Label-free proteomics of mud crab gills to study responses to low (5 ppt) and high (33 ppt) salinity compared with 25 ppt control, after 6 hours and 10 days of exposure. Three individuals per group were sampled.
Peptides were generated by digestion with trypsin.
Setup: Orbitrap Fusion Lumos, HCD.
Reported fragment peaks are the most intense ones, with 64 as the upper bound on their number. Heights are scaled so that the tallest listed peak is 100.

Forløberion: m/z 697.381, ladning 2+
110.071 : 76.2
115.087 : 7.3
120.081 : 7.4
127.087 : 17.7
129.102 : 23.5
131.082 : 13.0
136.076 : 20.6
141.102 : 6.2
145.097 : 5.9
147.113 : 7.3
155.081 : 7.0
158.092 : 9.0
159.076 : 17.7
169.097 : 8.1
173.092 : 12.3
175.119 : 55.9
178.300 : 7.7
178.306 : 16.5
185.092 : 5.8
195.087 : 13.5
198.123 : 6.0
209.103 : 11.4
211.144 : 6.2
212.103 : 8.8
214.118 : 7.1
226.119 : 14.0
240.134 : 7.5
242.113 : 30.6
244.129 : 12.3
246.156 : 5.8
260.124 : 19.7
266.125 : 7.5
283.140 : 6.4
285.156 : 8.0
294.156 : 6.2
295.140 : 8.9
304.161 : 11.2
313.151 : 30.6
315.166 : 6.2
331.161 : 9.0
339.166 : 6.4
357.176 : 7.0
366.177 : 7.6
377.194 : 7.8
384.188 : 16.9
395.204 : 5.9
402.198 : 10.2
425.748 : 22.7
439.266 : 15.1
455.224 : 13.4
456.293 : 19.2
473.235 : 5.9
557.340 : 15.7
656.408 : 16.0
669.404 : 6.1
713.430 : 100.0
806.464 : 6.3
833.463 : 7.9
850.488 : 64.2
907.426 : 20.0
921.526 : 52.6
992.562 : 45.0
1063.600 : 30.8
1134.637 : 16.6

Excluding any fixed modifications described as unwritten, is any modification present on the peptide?
None to report.

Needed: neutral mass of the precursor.
The calculation (m/z − 1.00728) × 2 returns 1392.747 Da.

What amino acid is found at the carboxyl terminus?
Arginine, written R.

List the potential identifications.
- SATAAAAHGVTPLAR: very strong

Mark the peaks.
* 110.07 = immonium H
* 131.08 = a2
* 145.10 = AT-CO internal
* 155.08 = AT-H2O internal
* 158.09 = y1-NH3
* 159.08 = b2
* 173.09 = AT internal
* 175.12 = y1
* 195.09 = HG internal
* 209.10 = AH internal
* 211.14 = PL internal
* 214.12 = AAA internal
* 226.12 = ATA-H2O internal
* 242.11 = b3-H2O
* 244.13 = ATA internal
* 246.16 = y2
* 260.12 = b3
* 266.13 = AHG internal
* 285.16 = AAAA internal
* 294.16 = HGV internal
* 313.15 = b4-H2O
* 315.17 = ATAA internal
* 331.16 = b4
* 384.19 = b5-H2O
* 395.20 = HGVT internal
* 402.20 = b5
* 425.75 = y8^2+
* 439.27 = y4-NH3
* 455.22 = b6-H2O
* 456.29 = y4
* 473.24 = b6
* 557.34 = y5
* 656.41 = y6
* 713.43 = y7
* 833.46 = y8-NH3
* 850.49 = y8
* 921.53 = y9
* 992.56 = y10
* 1063.60 = y11
* 1134.64 = y12